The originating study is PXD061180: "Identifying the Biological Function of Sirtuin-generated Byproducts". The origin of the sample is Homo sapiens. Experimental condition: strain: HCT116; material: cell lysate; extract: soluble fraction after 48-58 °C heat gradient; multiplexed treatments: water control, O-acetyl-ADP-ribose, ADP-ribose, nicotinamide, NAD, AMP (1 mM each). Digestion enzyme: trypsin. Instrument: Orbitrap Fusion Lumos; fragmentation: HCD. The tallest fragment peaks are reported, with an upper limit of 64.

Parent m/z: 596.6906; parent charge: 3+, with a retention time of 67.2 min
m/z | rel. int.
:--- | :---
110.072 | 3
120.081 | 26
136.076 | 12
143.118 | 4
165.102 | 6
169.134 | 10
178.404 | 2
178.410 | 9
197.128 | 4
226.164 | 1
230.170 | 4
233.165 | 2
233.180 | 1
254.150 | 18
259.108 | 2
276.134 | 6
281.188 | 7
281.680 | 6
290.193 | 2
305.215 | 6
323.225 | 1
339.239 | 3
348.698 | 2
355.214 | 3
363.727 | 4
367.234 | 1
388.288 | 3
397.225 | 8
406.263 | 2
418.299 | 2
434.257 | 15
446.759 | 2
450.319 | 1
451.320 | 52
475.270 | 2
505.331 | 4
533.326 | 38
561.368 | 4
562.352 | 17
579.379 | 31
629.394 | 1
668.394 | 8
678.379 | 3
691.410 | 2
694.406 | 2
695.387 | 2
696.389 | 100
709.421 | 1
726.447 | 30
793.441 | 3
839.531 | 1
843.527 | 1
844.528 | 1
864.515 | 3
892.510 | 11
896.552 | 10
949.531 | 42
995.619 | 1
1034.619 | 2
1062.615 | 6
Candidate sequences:
1) (+304.21)-EVYPVGIFQK(+304.21) | 0.99
Molecular formula: C73[13C]14H136N14[15N]4O21
Cleavages seen: 9 of 9
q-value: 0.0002
Protein: Mitotic spindle assembly checkpoint protein MAD2B (MAD2L2, Q9UI95)
Precursor neutral mass: 1787.050 Da
Order taken from the database: none
What each peak is: 120.081 is imm F, 136.076 is imm Y, 169.134 is PV-CO internal, 197.128 is PV internal, 226.164 is y1++, 254.150 is PVG internal, 276.134 is FQ internal, 281.680 is y2-NH3++, 290.193 is y2++, 305.215 is whole tag, 355.214 is y3-NH3++, 363.727 is y3++, 367.234 is PVGI internal, 406.263 is a1+, 434.257 is b1+, 451.320 is y1+, 505.331 is a2+, 533.326 is b2+, 561.368 is y2-H2O+, 562.352 is y2-NH3+, 579.379 is y2+, 668.394 is a3+, 678.379 is b3-H2O+, 696.389 is b3+, 709.421 is y3-NH3+, 726.447 is y3+, 793.441 is b4+, 839.531 is y4+, 864.515 is a5+, 892.510 is b5+, 896.552 is y5+, 949.531 is b6+, 995.619 is y6+, 1034.619 is a7+, 1062.615 is b7+